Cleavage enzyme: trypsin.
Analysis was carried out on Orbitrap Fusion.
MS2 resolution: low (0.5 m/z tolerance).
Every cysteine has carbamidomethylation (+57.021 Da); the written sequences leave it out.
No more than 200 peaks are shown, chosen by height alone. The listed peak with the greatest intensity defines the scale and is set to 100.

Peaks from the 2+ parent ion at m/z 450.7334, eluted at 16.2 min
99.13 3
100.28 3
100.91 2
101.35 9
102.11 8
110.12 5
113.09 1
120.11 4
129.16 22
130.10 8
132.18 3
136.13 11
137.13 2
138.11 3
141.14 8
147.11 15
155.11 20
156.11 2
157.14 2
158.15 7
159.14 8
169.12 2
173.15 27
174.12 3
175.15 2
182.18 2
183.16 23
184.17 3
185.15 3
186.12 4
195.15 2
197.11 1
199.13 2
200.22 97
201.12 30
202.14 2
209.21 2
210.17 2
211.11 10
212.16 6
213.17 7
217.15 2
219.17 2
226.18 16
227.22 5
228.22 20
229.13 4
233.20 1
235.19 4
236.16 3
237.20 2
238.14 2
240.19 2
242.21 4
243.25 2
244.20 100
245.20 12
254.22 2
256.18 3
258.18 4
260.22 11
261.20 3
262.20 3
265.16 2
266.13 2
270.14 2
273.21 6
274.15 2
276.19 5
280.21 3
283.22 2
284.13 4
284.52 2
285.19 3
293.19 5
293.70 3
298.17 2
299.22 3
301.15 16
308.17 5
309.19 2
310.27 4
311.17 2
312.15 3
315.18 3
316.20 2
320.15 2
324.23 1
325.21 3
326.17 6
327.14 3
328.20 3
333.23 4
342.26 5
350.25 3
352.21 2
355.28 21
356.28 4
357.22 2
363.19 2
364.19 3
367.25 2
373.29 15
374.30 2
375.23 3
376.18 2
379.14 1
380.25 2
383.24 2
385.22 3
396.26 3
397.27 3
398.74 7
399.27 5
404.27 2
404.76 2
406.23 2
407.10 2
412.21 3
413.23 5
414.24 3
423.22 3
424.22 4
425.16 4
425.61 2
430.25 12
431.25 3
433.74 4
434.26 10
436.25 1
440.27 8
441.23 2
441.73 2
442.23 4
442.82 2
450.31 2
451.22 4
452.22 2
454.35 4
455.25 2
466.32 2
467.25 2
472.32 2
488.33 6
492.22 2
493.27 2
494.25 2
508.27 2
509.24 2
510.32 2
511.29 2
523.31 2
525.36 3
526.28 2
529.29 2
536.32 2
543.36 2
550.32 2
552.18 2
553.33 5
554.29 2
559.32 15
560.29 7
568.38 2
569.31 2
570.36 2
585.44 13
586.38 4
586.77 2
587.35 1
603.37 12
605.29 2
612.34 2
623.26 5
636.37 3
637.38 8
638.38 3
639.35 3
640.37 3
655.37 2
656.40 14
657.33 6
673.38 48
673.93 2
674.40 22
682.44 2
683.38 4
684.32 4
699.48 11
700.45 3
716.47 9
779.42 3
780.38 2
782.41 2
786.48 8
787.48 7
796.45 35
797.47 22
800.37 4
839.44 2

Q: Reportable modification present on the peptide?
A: The answer is no.

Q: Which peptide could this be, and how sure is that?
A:
1. NLNWEPK (very strong)

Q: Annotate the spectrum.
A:
* 129.16 = y1-H2O
* 147.11 = y1
* 159.14 = W immonium
* 200.22 = a2
* 211.11 = b2-NH3
* 226.18 = y2-H2O
* 228.22 = b2
* 244.20 = y2
* 325.21 = b3-NH3
* 342.26 = b3
* 355.28 = y3-H2O
* 373.29 = y3
* 374.30 = y3 isotope
* 559.32 = y4
* 639.35 = b5-H2O
* 655.37 = y5-H2O
* 673.38 = y5
* 786.48 = y6

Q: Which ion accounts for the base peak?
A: At m/z 244.20: y2, corresponding to the last 2 residues (PK), charge 1+.

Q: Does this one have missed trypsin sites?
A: It has none.

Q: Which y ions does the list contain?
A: y1, y2, y3, y4, y5 and y6.

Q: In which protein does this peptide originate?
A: GDP-mannose 4,6-dehydratase (gmd, A9A1S9), residues 295 to 301.